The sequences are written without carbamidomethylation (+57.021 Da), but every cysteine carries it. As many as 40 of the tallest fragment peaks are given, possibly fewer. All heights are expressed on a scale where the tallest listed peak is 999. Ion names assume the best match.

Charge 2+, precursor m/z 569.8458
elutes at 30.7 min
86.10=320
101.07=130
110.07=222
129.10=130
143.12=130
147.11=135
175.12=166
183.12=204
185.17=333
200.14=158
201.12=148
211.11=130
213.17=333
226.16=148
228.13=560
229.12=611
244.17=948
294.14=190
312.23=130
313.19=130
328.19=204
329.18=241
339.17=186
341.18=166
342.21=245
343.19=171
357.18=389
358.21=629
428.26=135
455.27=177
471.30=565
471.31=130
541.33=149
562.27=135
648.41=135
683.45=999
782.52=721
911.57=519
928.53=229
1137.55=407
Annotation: 147.11 is y1 +K, 244.17 is y2 +P, 358.21 is y3 +N, 471.30 is y4 +L, 683.45 is y6 +IV, 782.52 is y7 +V, 911.57 is y8 +E, 541.33 is y10(2+) +AV, 228.13 is b3 +GAV, 357.18 is b4 +E, 129.10 is y1-18, 226.16 is y2-18, 341.18 is y3-17, 339.17 is b4-18, 101.07 is a2, 200.14 is a3, 329.18 is a4, 229.12 is int. VE, 312.23 is int. VIV, 86.10 is imm L/I
ID: GAVEVIVLNPK (very strong, 99%)
Modifications: none; Monoisotopic mass: 1137.6758 Da; Precursor mass error: +1.1 ppm; Neutral mass: 1137.677 Da; Stretches of unproven order: A2-V3, I6-V7

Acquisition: Source organism: Schistosoma haematobium. First in-depth proteomic characterisation of Schistosoma haematobium extracts that interact with the host: adult excretory/secretory products, adult tegument, egg excretory/secretory products and soluble egg antigens. Adult ES, tegument and egg ES were fractionated by OFFGEL electrophoresis into 24 fractions per replicate, while soluble egg antigen samples were digested in solution; numbers of replicates differ between extracts. The sample: run type: fraction series; strain: Egyptian strain; extract: OFFGEL fraction, trypsin digest; fraction: 11. Peptides were generated by digestion with trypsin. The data come from TripleTOF 5600.